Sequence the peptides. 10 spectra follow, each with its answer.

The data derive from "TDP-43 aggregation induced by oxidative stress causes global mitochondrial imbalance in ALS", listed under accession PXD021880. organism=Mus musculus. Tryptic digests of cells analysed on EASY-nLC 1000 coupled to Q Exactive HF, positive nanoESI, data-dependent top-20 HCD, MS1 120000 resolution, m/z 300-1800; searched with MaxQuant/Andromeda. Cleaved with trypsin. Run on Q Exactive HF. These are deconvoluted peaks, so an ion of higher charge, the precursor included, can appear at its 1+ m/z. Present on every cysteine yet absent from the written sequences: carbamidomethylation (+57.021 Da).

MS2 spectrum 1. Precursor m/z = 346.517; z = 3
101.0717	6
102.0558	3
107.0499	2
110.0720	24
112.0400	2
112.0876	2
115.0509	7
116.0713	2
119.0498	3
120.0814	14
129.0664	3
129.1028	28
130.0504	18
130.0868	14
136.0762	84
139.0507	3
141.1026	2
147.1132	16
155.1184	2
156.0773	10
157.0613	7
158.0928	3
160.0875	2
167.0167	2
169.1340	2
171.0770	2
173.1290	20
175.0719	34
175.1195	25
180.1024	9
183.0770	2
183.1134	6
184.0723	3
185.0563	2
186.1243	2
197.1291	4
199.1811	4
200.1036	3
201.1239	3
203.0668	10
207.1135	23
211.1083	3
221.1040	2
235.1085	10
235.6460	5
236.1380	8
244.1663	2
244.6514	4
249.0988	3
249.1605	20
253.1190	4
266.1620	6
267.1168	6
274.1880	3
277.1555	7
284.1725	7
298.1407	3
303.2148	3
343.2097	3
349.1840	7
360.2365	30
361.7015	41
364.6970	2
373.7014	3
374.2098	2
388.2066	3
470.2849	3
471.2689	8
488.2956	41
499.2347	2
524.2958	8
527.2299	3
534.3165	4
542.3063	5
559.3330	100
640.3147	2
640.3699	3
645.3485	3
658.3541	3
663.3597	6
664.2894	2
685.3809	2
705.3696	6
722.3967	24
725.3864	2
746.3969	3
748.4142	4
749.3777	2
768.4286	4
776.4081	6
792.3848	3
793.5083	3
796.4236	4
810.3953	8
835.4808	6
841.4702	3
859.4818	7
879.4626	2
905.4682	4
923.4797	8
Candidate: DSLYAQGKR
Estimated confidence: very high
Monoisotopic mass: 1036.5302 Da; Share of listed intensity explained: 61%
Peaks accounted for:
  175.1195 y1 +R
  303.2148 y2 +K
  360.2365 y3 +G
  488.2956 y4 +Q
  244.6514 y4++
  559.3330 y5 +A
  722.3967 y6 +Y
  361.7015 y6++
  835.4808 y7 +L
  203.0668 b2 +DS
  158.0928 y1-NH3
  343.2097 y3-NH3
  470.2849 y4-H2O
  471.2689 y4-NH3
  236.1380 y4-NH3++
  542.3063 y5-NH3
  705.3696 y6-NH3
  185.0563 b2-H2O
  298.1407 b3-H2O
  175.0719 a2
  173.1290 SL-CO internal
  183.1134 SL-H2O internal
  186.1243 GK internal
  200.1036 AQ internal
  201.1239 SL internal
  207.1135 YA-CO internal
  235.1085 YA internal
  249.1605 LY-CO internal
  277.1555 LY internal
  101.0717 Q immonium
  112.0876 R-NH3 immonium
  136.0762 Y immonium

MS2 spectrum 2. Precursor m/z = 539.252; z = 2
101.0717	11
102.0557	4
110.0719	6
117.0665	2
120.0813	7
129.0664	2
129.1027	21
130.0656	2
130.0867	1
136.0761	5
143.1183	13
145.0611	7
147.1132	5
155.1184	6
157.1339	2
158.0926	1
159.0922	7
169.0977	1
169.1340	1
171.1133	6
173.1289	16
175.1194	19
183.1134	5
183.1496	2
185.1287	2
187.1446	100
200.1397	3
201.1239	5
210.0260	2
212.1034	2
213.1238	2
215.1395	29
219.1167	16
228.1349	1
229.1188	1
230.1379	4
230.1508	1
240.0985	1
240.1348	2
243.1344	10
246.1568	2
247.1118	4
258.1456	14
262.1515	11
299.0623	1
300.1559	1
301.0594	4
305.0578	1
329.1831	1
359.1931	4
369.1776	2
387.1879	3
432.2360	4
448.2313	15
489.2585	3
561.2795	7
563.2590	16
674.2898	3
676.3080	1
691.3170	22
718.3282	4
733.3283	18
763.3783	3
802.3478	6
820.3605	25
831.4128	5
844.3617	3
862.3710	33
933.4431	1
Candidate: SGLEQDWSR
Estimated confidence: very high
Monoisotopic mass: 1076.4887 Da; Share of listed intensity explained: 32%
Peaks accounted for:
  175.1194 y1 +R
  262.1515 y2 +S
  448.2313 y3 +W
  563.2590 y4 +D
  691.3170 y5 +Q
  820.3605 y6 +E
  933.4431 y7 +L
  145.0611 b2 +SG
  258.1456 b3 +L
  387.1879 b4 +E
  158.0926 y1-NH3
  674.2898 y5-NH3
  802.3478 y6-H2O
  240.1348 b3-H2O
  369.1776 b4-H2O
  117.0665 a2
  230.1508 a3
  359.1931 a4
  300.1559 GLE internal
  101.0717 Q immonium
  102.0557 E immonium
  159.0922 W immonium

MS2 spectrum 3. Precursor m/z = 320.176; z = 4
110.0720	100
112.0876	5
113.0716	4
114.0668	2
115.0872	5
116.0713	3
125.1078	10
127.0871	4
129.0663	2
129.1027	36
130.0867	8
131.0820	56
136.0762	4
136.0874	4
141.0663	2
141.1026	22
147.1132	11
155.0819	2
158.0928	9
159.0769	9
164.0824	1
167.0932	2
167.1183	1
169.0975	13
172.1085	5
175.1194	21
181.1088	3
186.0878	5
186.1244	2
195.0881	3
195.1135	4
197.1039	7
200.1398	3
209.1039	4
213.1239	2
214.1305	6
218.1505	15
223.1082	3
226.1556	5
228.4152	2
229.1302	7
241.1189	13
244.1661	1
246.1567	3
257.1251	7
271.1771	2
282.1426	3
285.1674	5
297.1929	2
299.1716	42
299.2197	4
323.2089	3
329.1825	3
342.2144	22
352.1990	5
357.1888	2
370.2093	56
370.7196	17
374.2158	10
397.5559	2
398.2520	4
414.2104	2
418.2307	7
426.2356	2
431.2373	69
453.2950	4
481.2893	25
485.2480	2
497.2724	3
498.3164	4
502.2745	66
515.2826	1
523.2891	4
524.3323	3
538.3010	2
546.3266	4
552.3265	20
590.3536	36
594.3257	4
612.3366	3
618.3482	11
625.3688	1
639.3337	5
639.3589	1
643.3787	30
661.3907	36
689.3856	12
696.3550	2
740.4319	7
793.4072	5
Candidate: SAGRLPGHAGGAAR
Estimated confidence: very high
Monoisotopic mass: 1276.6749 Da; Share of listed intensity explained: 41%
Peaks accounted for:
  175.1194 y1 +R
  246.1567 y2 +A
  374.2158 y4 +GA
  431.2373 y5 +G
  502.2745 y6 +A
  639.3337 y7 +H
  696.3550 y8 +G
  793.4072 y9 +P
  397.5559 y13+++
  159.0769 b2 +SA
  639.3589 b7
  158.0928 y1-NH3
  229.1302 y2-NH3
  357.1888 y4-NH3
  414.2104 y5-NH3
  485.2480 y6-NH3
  523.2891 y11-NH3++
  141.0663 b2-H2O
  131.0820 a2
  186.0878 AGG internal
  257.1251 AGGA internal
  285.1674 AGR internal
  398.2520 AGRL internal
  110.0720 H immonium
  112.0876 R-NH3 immonium

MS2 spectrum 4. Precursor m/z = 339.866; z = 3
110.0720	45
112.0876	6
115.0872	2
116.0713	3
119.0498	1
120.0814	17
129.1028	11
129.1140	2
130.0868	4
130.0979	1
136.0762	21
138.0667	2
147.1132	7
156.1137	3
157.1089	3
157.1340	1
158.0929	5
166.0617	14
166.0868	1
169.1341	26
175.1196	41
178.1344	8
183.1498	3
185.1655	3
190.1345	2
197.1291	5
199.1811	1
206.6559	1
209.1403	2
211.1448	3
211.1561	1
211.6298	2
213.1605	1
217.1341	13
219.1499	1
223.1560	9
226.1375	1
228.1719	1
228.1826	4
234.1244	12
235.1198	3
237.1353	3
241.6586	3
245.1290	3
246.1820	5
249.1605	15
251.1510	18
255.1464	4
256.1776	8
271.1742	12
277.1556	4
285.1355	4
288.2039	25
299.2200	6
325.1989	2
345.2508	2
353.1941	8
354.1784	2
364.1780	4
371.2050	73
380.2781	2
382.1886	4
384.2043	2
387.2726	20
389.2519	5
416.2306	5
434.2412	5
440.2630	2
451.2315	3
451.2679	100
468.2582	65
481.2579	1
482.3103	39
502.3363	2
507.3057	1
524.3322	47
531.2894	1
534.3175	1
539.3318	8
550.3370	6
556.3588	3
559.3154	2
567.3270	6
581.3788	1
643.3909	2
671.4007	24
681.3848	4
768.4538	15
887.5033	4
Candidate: RVDPVYIR
Estimated confidence: very high
Monoisotopic mass: 1016.5767 Da; Share of listed intensity explained: 52%
Peaks accounted for:
  175.1196 y1 +R
  288.2039 y2 +I
  451.2679 y3 +Y
  226.1375 y3++
  550.3370 y4 +V
  256.1776 b2 +RV
  371.2050 b3 +D
  468.2582 b4 +P
  567.3270 b5 +V
  157.1089 y1-H2O
  158.0929 y1-NH3
  271.1742 y2-NH3
  434.2412 y3-NH3
  353.1941 b3-H2O
  354.1784 b3-NH3
  451.2315 b4-NH3
  129.1140 a1
  228.1826 a2
  440.2630 a4
  539.3318 a5
  169.1341 PV-CO internal
  197.1291 PV internal
  249.1605 YI-CO internal
  277.1556 YI internal
  112.0876 R-NH3 immonium
  136.0762 Y immonium

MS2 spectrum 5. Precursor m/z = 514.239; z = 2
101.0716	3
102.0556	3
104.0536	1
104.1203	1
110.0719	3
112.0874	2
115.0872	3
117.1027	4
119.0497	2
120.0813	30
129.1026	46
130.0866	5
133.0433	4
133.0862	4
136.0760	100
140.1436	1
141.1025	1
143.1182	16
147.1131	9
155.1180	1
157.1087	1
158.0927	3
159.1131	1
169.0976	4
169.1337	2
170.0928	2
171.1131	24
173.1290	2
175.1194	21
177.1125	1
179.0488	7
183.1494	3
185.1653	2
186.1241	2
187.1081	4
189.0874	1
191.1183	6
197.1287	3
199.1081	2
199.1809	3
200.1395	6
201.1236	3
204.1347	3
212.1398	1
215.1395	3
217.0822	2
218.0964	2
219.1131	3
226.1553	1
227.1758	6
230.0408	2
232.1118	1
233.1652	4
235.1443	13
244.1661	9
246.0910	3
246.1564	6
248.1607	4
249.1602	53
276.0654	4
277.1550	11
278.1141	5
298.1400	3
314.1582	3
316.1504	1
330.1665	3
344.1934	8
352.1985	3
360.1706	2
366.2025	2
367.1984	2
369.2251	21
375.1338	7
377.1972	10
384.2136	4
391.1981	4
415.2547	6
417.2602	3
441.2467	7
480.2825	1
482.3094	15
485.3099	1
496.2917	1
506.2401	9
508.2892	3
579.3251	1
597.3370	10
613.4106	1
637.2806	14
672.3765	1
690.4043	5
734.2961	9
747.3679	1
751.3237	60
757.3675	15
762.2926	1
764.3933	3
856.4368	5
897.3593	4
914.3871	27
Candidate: IYNMEMAR
Estimated confidence: very high
Monoisotopic mass: 1026.4627 Da; Share of listed intensity explained: 47%
Peaks accounted for:
  175.1194 y1 +R
  246.1564 y2 +A
  377.1972 y3 +M
  506.2401 y4 +E
  637.2806 y5 +M
  751.3237 y6 +N
  914.3871 y7 +Y
  277.1550 b2 +IY
  391.1981 b3 +N
  157.1087 y1-H2O
  158.0927 y1-NH3
  360.1706 y3-NH3
  734.2961 y6-NH3
  897.3593 y7-NH3
  249.1602 a2
  218.0964 NM-CO internal
  246.0910 NM internal
  278.1141 YN internal
  375.1338 NME internal
  102.0556 E immonium
  104.0536 M immonium
  112.0874 R-NH3 immonium
  136.0760 Y immonium

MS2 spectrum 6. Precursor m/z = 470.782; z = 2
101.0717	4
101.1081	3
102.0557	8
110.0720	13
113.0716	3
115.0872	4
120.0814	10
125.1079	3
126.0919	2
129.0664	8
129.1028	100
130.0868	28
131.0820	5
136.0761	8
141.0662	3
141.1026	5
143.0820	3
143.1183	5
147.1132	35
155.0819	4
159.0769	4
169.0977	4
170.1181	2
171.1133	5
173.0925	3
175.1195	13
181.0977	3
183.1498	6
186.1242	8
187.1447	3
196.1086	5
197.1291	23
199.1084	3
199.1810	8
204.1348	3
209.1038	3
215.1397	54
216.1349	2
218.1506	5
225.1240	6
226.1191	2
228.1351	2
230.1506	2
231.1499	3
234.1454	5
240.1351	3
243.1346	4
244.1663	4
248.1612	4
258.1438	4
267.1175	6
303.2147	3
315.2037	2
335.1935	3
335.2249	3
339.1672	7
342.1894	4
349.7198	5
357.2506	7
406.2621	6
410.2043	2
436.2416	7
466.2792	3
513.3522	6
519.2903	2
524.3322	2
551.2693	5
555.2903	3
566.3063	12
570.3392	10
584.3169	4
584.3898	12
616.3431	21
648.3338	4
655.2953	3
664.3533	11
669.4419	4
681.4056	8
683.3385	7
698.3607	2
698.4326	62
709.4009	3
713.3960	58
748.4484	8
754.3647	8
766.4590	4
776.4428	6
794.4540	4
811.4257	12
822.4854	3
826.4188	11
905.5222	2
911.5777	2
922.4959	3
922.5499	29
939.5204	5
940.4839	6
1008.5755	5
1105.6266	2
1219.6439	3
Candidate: EINARPIK
Estimated confidence: very high
Monoisotopic mass: 939.5502 Da; Share of listed intensity explained: 45%
Peaks accounted for:
  147.1132 y1 +K
  357.2506 y3 +PI
  513.3522 y4 +R
  584.3898 y5 +A
  698.4326 y6 +N
  349.7198 y6++
  406.2621 y7++ +I
  243.1346 b2 +EI
  584.3169 b5 +NAR
  794.4540 b7 +PI
  129.1028 y1-H2O
  130.0868 y1-NH3
  681.4056 y6-NH3
  225.1240 b2-H2O
  339.1672 b3-H2O
  410.2043 b4-H2O
  566.3063 b5-H2O
  776.4428 b7-H2O
  102.0557 a1
  215.1397 a2
  766.4590 a7
  342.1894 NAR internal
  101.1081 K immonium

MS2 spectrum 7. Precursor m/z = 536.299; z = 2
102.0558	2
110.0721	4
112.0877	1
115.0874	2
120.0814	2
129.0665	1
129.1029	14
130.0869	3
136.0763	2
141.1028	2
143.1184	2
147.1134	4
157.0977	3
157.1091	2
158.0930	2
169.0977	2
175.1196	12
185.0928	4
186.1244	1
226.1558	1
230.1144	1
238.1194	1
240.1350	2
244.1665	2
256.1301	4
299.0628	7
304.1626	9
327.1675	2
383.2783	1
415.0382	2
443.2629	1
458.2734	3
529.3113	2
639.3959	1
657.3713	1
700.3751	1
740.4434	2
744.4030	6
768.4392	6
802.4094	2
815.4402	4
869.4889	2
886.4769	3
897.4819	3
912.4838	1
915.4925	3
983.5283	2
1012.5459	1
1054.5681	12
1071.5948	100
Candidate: RLLQQEER
Estimated confidence: high
Monoisotopic mass: 1070.5833 Da; Share of listed intensity explained: 58%
Peaks accounted for:
  175.1196 y1 +R
  304.1626 y2 +E
  802.4094 y6
  915.4925 y7 +L
  383.2783 b3 +RLL
  639.3959 b5 +QQ
  768.4392 b6 +E
  897.4819 b7 +E
  157.1091 y1-H2O
  158.0930 y1-NH3
  740.4434 a6
  869.4889 a7
  1071.5948 prec
  102.0558 E immonium
  112.0877 R-NH3 immonium

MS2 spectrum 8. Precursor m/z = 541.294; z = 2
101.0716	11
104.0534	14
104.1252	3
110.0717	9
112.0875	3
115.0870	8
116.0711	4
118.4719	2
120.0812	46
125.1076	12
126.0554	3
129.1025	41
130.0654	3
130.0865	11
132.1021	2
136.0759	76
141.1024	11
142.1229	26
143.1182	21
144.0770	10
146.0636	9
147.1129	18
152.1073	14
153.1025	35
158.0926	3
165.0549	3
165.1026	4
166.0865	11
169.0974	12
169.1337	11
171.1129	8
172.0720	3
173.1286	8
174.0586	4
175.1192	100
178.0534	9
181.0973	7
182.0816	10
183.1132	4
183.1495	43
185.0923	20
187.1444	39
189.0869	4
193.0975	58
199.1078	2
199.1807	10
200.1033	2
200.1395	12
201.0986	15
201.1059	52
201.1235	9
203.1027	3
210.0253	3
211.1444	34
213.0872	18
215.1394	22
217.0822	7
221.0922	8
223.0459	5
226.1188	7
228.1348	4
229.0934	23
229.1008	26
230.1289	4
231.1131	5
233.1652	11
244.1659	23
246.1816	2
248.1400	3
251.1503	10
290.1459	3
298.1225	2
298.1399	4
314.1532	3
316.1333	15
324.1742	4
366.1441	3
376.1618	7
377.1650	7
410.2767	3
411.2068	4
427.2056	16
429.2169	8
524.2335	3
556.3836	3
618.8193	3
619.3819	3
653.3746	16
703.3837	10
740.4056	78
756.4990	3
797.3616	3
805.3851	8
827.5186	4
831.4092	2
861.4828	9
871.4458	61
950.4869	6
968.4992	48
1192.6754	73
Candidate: LPMSLLHDR
Estimated confidence: very high
Monoisotopic mass: 1080.5750 Da; Share of listed intensity explained: 31%
Peaks accounted for:
  175.1192 y1 +R
  290.1459 y2 +D
  427.2056 y3 +H
  653.3746 y5 +LL
  740.4056 y6 +S
  871.4458 y7 +M
  968.4992 y8 +P
  211.1444 b2 +LP
  429.2169 b4 +MS
  158.0926 y1-NH3
  950.4869 y8-H2O
  324.1742 b3-H2O
  411.2068 b4-H2O
  183.1495 a2
  298.1225 PMS-H2O internal
  316.1333 PMS internal
  104.0534 M immonium
  110.0717 H immonium
  112.0875 R-NH3 immonium

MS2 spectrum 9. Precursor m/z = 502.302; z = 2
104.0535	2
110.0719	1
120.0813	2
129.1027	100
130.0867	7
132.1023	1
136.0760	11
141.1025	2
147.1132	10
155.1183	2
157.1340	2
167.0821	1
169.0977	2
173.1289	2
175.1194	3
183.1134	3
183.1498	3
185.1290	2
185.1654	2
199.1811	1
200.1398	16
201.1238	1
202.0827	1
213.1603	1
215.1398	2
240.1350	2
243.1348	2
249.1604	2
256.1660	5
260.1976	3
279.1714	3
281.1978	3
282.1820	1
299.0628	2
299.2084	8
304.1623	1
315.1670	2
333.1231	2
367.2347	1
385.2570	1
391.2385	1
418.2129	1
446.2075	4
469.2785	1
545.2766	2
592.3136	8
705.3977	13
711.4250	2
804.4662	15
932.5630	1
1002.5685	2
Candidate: AKVLSNMIK
Estimated confidence: very high
Monoisotopic mass: 1002.5896 Da; Share of listed intensity explained: 74%
Peaks accounted for:
  147.1132 y1 +K
  260.1976 y2 +I
  391.2385 y3 +M
  592.3136 y5 +SN
  705.3977 y6 +L
  804.4662 y7 +V
  932.5630 y8 +K
  200.1398 b2 +AK
  299.2084 b3 +V
  129.1027 y1-H2O
  130.0867 y1-NH3
  183.1134 b2-NH3
  281.1978 b3-H2O
  282.1820 b3-NH3
  315.1670 LSN internal
  333.1231 SNM internal
  446.2075 LSNM internal
  104.0535 M immonium

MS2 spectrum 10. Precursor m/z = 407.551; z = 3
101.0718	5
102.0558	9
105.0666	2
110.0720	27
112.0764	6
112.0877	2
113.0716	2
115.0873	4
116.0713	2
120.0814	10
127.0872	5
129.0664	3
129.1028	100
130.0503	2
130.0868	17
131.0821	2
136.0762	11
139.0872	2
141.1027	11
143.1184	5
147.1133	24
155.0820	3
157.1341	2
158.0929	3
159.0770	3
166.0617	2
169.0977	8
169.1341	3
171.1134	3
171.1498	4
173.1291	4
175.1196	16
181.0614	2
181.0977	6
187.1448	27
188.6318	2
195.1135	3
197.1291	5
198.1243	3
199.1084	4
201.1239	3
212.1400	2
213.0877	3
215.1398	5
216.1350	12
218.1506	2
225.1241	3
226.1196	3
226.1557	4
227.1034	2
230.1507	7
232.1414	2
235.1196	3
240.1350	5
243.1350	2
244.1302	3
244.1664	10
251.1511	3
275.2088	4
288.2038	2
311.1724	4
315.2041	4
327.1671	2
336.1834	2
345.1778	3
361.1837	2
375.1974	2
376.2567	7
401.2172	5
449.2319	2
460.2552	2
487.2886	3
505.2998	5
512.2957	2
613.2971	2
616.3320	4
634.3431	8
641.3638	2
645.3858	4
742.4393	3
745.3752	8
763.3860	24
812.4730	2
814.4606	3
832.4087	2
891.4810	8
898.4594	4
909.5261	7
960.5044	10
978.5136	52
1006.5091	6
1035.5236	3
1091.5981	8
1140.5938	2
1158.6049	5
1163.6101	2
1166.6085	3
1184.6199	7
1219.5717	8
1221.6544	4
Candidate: KEVTEEEKTK
Estimated confidence: very high
Monoisotopic mass: 1219.6296 Da; Share of listed intensity explained: 34%
Peaks accounted for:
  147.1133 y1 +K
  376.2567 y3 +KT
  188.6318 y3++
  505.2998 y4 +E
  634.3431 y5 +E
  763.3860 y6 +E
  129.1028 y1-H2O
  130.0868 y1-NH3
  116.0713 y2-NH3++
  487.2886 y4-H2O
  616.3320 y5-H2O
  745.3752 y6-H2O
  240.1350 b2-H2O
  230.1507 a2
  102.0558 E immonium